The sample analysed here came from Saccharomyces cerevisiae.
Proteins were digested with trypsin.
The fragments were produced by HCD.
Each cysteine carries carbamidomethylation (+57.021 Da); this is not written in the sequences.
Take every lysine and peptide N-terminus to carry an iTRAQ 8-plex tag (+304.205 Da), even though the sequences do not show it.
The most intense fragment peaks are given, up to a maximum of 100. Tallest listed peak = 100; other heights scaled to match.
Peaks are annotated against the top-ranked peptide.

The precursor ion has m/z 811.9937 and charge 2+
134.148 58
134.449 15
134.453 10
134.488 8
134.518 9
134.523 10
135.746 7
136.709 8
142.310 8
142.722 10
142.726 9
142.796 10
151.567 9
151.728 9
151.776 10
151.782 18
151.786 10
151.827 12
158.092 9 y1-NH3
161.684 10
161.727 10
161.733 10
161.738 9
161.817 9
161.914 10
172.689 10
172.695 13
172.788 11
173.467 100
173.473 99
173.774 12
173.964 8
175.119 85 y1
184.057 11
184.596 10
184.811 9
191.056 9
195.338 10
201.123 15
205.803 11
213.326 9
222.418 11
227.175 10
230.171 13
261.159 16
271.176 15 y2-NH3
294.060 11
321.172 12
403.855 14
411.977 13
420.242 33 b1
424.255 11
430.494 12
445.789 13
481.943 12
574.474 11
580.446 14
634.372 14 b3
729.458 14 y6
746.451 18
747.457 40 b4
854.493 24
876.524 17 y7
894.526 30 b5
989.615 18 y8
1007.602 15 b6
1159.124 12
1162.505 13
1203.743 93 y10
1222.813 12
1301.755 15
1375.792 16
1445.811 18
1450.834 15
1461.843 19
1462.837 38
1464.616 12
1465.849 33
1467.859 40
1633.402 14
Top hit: DITLFIQSLLR [confident]
PTMs: only the fixed ones | Source protein: Actin-related protein 3 (ARP3, P47117) | Location: 237-247 | Taxon: Saccharomyces cerevisiae | Neutral mass: 1621.973 Da